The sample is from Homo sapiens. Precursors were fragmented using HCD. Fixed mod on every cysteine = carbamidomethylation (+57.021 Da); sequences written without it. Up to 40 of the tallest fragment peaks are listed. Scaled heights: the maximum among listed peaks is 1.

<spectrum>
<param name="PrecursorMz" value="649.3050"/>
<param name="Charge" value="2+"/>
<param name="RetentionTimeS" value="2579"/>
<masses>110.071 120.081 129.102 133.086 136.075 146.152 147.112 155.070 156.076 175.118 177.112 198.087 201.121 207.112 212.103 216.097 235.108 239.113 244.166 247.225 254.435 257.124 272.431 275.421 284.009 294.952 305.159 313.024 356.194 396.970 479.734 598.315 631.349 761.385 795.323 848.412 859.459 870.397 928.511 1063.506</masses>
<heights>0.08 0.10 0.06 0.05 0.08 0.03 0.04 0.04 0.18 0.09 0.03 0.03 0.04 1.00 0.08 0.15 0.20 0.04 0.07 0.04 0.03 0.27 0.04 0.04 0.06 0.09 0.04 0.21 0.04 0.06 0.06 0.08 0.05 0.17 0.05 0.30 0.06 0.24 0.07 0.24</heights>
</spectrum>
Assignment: SFSQSYELVTH
Match probability: 99%
Formula: C58H84N14O20; Precursor mass error: -2.5 ppm; Bond coverage: 7 of 10; Protein: Zinc finger protein 544 (ZNF544, Q6NX49); Position in protein: 472-482; Species: Homo sapiens; Precursor neutral mass: 1296.595 Da
Peak identities: {"156.076": "y1", "257.124": "y2", "356.194": "y3", "598.315": "y5", "761.385": "y6", "848.412": "y7", "1063.506": "y9", "235.108": "b2", "239.113": "y2-H2O", "479.734": "y8-H2O++", "207.112": "a2", "198.087": "internal SQ-H2O", "201.121": "internal VT", "216.097": "internal SQ", "110.071": "imm H", "120.081": "imm F", "136.075": "imm Y"}